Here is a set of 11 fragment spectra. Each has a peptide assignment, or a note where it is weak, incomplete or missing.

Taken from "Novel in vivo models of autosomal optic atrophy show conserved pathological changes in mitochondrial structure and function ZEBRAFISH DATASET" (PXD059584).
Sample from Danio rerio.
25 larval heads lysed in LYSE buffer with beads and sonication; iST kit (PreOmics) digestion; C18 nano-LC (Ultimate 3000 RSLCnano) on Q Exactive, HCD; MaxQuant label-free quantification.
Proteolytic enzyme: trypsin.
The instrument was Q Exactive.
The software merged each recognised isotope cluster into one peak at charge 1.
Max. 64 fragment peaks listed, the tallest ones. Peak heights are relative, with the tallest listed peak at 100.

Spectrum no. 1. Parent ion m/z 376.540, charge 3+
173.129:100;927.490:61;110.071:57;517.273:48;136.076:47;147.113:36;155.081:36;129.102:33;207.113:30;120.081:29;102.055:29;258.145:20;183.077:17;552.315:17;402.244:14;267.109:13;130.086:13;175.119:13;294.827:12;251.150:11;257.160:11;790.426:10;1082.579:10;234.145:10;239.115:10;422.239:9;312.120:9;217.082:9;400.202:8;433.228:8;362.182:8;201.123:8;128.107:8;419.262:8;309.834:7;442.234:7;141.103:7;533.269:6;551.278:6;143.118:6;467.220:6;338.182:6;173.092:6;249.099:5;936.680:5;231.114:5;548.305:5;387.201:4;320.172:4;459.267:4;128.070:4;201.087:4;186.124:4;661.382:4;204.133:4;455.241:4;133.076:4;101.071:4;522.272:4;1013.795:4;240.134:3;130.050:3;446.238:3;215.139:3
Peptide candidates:
#1 SIHELEK[Carbamidomethyl]SK, 0.75
Precursor neutral mass: 1126.598 Da
Fragment assignments: 147.113 (y1), 234.145 (y2), 419.262 (y3), 548.305 (y4), 661.382 (y5), 790.426 (y6), 927.490 (y7), 309.834 (y7^3), 201.123 (b2), 338.182 (b3), 467.220 (b4), 129.102 (y1-H2O), 130.086 (y1-NH3), 387.201 (y6-NH3^2), 455.241 (y7-H2O^2), 320.172 (b3-H2O), 173.129 (a2), 102.055 (E immonium), 110.071 (H immonium)

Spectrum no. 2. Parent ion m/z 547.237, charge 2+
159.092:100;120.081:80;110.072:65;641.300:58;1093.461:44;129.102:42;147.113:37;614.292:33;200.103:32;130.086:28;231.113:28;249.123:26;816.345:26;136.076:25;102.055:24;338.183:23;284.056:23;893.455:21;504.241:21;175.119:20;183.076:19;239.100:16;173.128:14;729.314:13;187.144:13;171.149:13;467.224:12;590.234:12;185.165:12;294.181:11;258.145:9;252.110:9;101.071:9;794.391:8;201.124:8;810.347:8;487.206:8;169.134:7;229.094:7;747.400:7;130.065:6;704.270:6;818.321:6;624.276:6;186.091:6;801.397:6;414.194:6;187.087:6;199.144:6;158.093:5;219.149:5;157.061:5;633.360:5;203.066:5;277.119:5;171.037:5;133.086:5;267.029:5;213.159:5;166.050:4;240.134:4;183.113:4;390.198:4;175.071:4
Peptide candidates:
#1 EFSDFEYR with an M+1 precursor, 0.99
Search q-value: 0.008
Precursor neutral mass: 1092.459 Da (M+1 peak)
Fragment assignments: 175.119 (y1), 338.183 (y2), 467.224 (y3), 614.292 (y4), 729.314 (y5), 816.345 (y6), 277.119 (b2), 158.093 (y1-NH3), 102.055 (a1), 249.123 (a2), 120.081 (F immonium), 136.076 (Y immonium)

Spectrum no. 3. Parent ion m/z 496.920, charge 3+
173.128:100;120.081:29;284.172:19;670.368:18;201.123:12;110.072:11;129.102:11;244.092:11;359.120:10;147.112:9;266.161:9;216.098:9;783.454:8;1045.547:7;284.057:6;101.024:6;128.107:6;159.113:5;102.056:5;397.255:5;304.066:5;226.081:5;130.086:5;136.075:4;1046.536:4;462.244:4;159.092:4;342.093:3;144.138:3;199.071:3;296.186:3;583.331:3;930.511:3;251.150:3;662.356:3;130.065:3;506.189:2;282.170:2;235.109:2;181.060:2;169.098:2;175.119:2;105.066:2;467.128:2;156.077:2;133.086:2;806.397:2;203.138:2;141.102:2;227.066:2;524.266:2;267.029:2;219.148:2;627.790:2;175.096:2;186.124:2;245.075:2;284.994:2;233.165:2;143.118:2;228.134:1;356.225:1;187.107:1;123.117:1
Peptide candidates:
#1 SINEDFLSWIHK, 0.99
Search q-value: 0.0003
Precursor neutral mass: 1487.738 Da
Fragment assignments: 147.112 (y1), 284.172 (y2), 397.255 (y3), 583.331 (y4), 670.368 (y5), 783.454 (y6), 930.511 (y7), 1045.547 (y8), 201.123 (b2), 129.102 (y1-H2O), 130.086 (y1-NH3), 266.161 (y2-H2O), 173.128 (a2), 216.098 (int(NE-CO)), 226.081 (int(NE-H2O)), 227.066 (int(ED-H2O)), 228.134 (int(IN)), 244.092 (int(NE)), 245.075 (int(ED)), 251.150 (int(IH)), 359.120 (int(NED)), 506.189 (int(NEDF)), 102.056 (E immonium), 110.072 (H immonium), 120.081 (F immonium), 159.092 (W immonium)

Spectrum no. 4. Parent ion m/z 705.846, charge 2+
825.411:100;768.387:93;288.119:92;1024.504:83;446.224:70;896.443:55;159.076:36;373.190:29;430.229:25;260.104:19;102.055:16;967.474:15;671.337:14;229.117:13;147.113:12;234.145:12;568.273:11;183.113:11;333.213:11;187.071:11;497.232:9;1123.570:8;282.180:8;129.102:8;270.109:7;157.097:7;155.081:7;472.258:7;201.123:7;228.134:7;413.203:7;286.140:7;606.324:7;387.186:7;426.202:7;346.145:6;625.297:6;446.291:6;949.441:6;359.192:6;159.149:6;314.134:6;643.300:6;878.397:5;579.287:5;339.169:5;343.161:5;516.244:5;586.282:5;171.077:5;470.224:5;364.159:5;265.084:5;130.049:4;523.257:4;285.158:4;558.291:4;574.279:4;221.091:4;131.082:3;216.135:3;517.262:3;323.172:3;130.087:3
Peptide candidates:
#1 TGEVGAAGPPGAP[Oxidation]GEK, 0.60
Precursor neutral mass: 1409.677 Da
Fragment assignments: 147.113 (y1), 446.224 (y4), 517.262 (y5), 574.279 (y6), 671.337 (y7), 768.387 (y8), 825.411 (y9), 413.203 (y9^2), 896.443 (y10), 967.474 (y11), 1024.504 (y12), 1123.570 (y13), 159.076 (b2), 288.119 (b3), 387.186 (b4), 586.282 (b7), 643.300 (b8), 129.102 (y1-H2O), 130.087 (y1-NH3), 270.109 (b3-H2O), 426.202 (b5-H2O), 497.232 (b6-H2O), 568.273 (b7-H2O), 625.297 (b8-H2O), 131.082 (a2), 359.192 (a4), 558.291 (a7), 155.081 (int(GP)), 157.097 (int(VG)), 171.077 (int(P[Oxidation]G)), 187.071 (int(GE)), 201.123 (int(EV-CO)), 228.134 (int(VGA)), 229.117 (int(EV)), 286.140 (int(GEV)), 323.172 (int(AGPP)), 343.161 (int(GEVG)), 102.055 (E immonium)

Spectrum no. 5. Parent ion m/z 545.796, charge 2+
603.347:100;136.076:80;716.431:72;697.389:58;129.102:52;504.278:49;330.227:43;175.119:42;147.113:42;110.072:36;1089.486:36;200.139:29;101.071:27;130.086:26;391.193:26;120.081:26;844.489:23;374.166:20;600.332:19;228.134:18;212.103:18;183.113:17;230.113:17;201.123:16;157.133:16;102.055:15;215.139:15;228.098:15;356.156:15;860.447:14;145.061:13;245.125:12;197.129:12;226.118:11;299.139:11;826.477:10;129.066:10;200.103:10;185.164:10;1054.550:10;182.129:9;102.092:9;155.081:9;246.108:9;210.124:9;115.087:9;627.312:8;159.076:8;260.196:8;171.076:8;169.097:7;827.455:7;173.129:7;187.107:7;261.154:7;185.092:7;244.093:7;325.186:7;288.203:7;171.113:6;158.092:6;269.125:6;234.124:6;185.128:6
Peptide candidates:
#1 SGTQIVLSER with an M+1 precursor, 0.90
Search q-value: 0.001
Precursor neutral mass: 1089.577 Da (M+1 peak)
Fragment assignments: 175.119 (y1), 391.193 (y3), 504.278 (y4), 603.347 (y5), 716.431 (y6), 844.489 (y7), 145.061 (b2), 246.108 (b3), 374.166 (b4), 158.092 (y1-NH3), 826.477 (y7-H2O), 827.455 (y7-NH3), 228.098 (b3-H2O), 356.156 (b4-H2O), 101.071 (Q immonium), 102.055 (E immonium)

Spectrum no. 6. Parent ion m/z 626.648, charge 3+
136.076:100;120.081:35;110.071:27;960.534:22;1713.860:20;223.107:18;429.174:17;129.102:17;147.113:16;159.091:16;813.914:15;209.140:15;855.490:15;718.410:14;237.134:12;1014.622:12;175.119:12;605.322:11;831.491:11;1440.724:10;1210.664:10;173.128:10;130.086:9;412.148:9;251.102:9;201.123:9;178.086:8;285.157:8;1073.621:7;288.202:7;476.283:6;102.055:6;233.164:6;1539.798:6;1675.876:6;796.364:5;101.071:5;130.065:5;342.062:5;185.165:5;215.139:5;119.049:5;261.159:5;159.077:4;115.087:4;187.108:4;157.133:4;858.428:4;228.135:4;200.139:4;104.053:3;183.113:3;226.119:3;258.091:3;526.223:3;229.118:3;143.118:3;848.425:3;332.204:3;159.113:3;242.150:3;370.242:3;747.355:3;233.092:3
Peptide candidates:
#1 YSSVDDHLEILESTLR with an M+1 precursor, 0.99
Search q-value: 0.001
Precursor neutral mass: 1876.922 Da (M+1 peak)
Fragment assignments: 175.119 (y1), 288.202 (y2), 476.283 (y4), 605.322 (y5), 718.410 (y6), 831.491 (y7), 960.534 (y8), 1073.621 (y9), 1210.664 (y10), 1440.724 (y12), 1539.798 (y13), 813.914 (y14^2), 1713.860 (y15), 251.102 (b2), 848.425 (y15-H2O^2), 233.092 (b2-H2O), 223.107 (a2), 159.113 (int(SV-CO)), 187.108 (int(SV)), 215.139 (int(TL)), 102.055 (E immonium), 110.071 (H immonium), 136.076 (Y immonium)

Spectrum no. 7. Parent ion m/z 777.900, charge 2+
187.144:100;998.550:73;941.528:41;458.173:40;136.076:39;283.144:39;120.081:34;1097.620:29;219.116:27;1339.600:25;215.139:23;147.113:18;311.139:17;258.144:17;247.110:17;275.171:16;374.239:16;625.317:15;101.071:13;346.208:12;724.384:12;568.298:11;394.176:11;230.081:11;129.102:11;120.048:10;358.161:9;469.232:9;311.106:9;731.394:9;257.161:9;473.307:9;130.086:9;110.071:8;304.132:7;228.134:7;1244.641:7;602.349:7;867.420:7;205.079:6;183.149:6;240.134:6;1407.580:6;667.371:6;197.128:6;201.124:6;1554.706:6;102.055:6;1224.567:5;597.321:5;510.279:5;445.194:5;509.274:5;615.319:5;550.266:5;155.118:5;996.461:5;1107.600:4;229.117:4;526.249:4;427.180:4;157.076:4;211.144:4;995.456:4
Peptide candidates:
#1 FYM[Oxidation]VGPIEEVVQK, 0.99
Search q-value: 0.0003
Precursor neutral mass: 1553.785 Da
Fragment assignments: 147.113 (y1), 275.171 (y2), 374.239 (y3), 473.307 (y4), 602.349 (y5), 731.394 (y6), 941.528 (y8), 998.550 (y9), 1097.620 (y10), 311.139 (b2), 458.173 (b3), 129.102 (y1-H2O), 130.086 (y1-NH3), 257.161 (y2-H2O), 258.144 (y2-NH3), 394.176 (b3-CH4SO), 550.266 (b5-CH4SO), 283.144 (a2), 183.149 (int(PI-CO)), 201.124 (int(EV-CO)), 211.144 (int(PI)), 219.116 (int(M[Oxidation]V-CO)), 228.134 (int(VQ)), 229.117 (int(EV)), 247.110 (int(M[Oxidation]V)), 304.132 (int(M[Oxidation]VG)), 311.106 (int(YM[Oxidation])), 358.161 (int(EEV)), 469.232 (int(PIEE)), 568.298 (int(PIEEV)), 101.071 (Q immonium), 102.055 (E immonium), 120.081 (F immonium), 136.076 (Y immonium)

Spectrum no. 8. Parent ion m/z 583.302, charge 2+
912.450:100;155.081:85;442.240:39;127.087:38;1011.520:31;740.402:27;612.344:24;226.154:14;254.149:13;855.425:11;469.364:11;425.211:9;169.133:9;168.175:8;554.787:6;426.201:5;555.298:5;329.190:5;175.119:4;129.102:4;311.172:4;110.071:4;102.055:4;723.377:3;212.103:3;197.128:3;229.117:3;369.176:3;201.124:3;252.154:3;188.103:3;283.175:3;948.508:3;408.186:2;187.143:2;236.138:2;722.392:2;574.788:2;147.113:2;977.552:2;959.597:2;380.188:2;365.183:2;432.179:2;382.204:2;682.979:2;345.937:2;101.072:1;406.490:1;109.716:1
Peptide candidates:
#1 GPVGDQGLP[Oxidation]GPR, 0.75
Precursor neutral mass: 1164.589 Da
Fragment assignments: 175.119 (y1), 329.190 (y3), 442.240 (y4), 612.344 (y6), 740.402 (y7), 855.425 (y8), 912.450 (y9), 1011.520 (y10), 554.787 (y11^2), 155.081 (b2), 254.149 (b3), 311.172 (b4), 426.201 (b5), 425.211 (y4-NH3), 723.377 (y7-NH3), 236.138 (b3-H2O), 408.186 (b5-H2O), 127.087 (a2), 226.154 (a3), 283.175 (a4), 574.788 (precursor-NH3^2), 169.133 (int(PV-CO)), 197.128 (int(PV)), 369.176 (int(PVGD)), 101.072 (Q immonium)

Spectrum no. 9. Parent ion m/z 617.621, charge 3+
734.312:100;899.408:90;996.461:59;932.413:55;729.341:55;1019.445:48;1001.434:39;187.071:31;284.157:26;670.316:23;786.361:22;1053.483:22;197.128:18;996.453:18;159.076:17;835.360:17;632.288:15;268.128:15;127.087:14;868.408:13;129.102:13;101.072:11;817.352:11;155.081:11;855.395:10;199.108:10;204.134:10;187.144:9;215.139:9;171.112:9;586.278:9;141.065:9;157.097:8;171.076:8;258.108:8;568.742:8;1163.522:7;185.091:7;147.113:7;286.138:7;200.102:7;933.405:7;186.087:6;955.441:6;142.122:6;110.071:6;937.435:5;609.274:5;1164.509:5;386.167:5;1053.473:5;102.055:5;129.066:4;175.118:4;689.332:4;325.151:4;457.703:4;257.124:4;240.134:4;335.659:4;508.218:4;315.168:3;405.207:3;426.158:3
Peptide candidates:
#1 GEAGAQGVQGPP[Oxidation]GPP[Oxidation]GEEGK, 0.75
Precursor neutral mass: 1849.841 Da
Fragment assignments: 147.113 (y1), 204.134 (y2), 632.288 (y6), 729.341 (y7), 786.361 (y8), 899.408 (y9), 996.461 (y10), 1053.483 (y11), 187.071 (b2), 258.108 (b3), 386.167 (b5), 670.316 (b8), 855.395 (b10), 129.102 (y1-H2O), 315.168 (y3-H2O), 1163.522 (y12-H2O), 1164.509 (y12-NH3), 159.076 (a2), 200.102 (int(AGA)), 257.124 (int(GAQ)), 268.128 (int(GPP[Oxidation])), 325.151 (int(GPP[Oxidation]G)), 101.072 (Q immonium), 102.055 (E immonium)

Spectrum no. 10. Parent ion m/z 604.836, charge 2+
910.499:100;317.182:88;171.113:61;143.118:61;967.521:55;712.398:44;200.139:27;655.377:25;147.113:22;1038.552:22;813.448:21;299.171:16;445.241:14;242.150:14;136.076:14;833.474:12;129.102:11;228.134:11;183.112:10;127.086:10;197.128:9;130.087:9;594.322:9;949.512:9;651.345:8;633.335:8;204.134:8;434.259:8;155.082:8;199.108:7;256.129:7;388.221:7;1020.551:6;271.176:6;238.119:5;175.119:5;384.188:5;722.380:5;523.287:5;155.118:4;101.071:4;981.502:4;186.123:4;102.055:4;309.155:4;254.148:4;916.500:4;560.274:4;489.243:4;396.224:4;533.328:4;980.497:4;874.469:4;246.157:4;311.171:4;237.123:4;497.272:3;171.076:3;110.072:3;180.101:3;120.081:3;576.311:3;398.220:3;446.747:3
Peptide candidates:
#1 GLAGPTGPLGAP[Oxidation]GK, 0.90
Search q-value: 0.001
Precursor neutral mass: 1207.657 Da
Fragment assignments: 147.113 (y1), 204.134 (y2), 317.182 (y3), 388.221 (y4), 445.241 (y5), 655.377 (y7), 712.398 (y8), 813.448 (y9), 910.499 (y10), 967.521 (y11), 1038.552 (y12), 171.113 (b2), 242.150 (b3), 299.171 (b4), 396.224 (b5), 497.272 (b6), 651.345 (b8), 129.102 (y1-H2O), 130.087 (y1-NH3), 186.123 (y2-H2O), 398.220 (y9-H2O^2), 446.747 (y10-H2O^2), 949.512 (y11-H2O), 1020.551 (y12-H2O), 633.335 (b8-H2O), 143.118 (a2), 271.176 (a4), 127.086 (int(GP-CO)), 155.082 (int(GP)), 171.076 (int(P[Oxidation]G)), 199.108 (int(PT)), 238.119 (int(GPT-H2O)), 256.129 (int(GPT)), 523.287 (int(PTGPLG))

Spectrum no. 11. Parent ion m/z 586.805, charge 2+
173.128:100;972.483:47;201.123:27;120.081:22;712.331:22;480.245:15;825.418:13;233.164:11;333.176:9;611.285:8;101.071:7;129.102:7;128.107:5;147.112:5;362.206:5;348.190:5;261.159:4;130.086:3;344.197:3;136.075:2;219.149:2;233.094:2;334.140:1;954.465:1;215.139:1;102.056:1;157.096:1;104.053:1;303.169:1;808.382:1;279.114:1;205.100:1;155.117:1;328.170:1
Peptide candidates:
#1 TVFLTMFGEK, 0.99
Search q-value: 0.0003
Precursor neutral mass: 1171.595 Da
Fragment assignments: 147.112 (y1), 333.176 (y3), 480.245 (y4), 611.285 (y5), 712.331 (y6), 825.418 (y7), 972.483 (y8), 201.123 (b2), 348.190 (b3), 129.102 (y1-H2O), 130.086 (y1-NH3), 808.382 (y7-NH3), 954.465 (y8-H2O), 173.128 (a2), 205.100 (int(TM-CO)), 215.139 (int(LT)), 233.094 (int(TM)), 233.164 (int(FL-CO)), 261.159 (int(FL)), 279.114 (int(MF)), 334.140 (int(FGE)), 344.197 (int(FLT-H2O)), 362.206 (int(FLT)), 102.056 (E immonium), 104.053 (M immonium), 120.081 (F immonium)